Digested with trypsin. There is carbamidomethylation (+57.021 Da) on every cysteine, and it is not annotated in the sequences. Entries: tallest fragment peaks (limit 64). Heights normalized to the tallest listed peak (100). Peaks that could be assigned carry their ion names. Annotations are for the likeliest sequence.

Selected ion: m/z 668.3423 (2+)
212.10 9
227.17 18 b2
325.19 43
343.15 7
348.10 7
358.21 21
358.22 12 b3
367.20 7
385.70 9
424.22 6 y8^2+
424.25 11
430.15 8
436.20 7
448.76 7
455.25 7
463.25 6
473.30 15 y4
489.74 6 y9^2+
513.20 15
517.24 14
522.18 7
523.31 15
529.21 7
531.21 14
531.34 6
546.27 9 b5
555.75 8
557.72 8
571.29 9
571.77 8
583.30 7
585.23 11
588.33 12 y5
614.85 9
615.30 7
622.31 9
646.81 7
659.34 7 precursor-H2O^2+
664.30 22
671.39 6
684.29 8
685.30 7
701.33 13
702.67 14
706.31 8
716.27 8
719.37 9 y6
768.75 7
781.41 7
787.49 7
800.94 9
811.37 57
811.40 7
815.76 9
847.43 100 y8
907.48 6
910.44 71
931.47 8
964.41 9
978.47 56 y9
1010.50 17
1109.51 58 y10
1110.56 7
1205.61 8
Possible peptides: {"IIMMGAMDNLVK": "99%"}
Modified residues: none
Elemental formula: C57H102N14O16S3
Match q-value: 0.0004
Neutral mass: 1334.670 Da